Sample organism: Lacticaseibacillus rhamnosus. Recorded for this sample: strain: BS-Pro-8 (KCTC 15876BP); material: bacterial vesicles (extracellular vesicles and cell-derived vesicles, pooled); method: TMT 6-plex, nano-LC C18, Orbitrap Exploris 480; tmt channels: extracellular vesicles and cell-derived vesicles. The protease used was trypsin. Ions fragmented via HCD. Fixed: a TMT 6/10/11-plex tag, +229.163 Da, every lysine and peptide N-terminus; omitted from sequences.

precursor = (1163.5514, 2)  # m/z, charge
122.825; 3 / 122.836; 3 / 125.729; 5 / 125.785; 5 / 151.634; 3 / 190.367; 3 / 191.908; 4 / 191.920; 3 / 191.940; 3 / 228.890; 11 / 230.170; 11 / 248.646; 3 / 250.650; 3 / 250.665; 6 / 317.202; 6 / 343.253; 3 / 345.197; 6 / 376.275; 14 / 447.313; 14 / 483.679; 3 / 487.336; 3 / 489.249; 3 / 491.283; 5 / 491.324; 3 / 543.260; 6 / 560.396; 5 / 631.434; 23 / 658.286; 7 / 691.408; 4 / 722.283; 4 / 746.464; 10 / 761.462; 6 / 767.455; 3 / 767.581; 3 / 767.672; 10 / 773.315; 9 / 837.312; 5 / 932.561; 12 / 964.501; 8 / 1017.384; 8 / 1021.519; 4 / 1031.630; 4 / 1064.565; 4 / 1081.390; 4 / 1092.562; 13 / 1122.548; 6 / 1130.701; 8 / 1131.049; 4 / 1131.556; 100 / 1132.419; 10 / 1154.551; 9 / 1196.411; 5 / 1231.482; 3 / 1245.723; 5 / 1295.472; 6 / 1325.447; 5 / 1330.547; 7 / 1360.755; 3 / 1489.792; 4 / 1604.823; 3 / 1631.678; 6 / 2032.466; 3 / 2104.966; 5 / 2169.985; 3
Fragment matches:
ion	m/z
parent-64^2	1131.556
y4	631.434
y1	376.275
y2	447.313
y7	932.561
tag ion	230.170
y5	746.464
b5-64	773.315
parent-18^2	1154.551
b7-64	1017.384
y9	1130.701
b4-64	658.286
b10-64	1330.547
b13-64	1631.678
a1	317.202
b1	345.197
b3-64	543.260
b9	1295.472
y10	1245.723
y3	560.396
b5	837.312
b8	1196.411
b7	1081.390
y8	1031.630
b4	722.283
y12	1489.792
y13	1604.823
b9-64	1231.482
y11	1360.755
Putative peptide: DM(ox)DDDEDDVVSVDALAK
Conf.: very strong
Modifications: oxidation on M2 | Elemental formula: C90[13C]8H158N20[15N]2O40S | Theoretical neutral mass: 2325.0935 Da | Intensity explained: 65% | Backbone bonds with an ion: 13 of 16 | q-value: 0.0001 | Observed mass: 2325.088 Da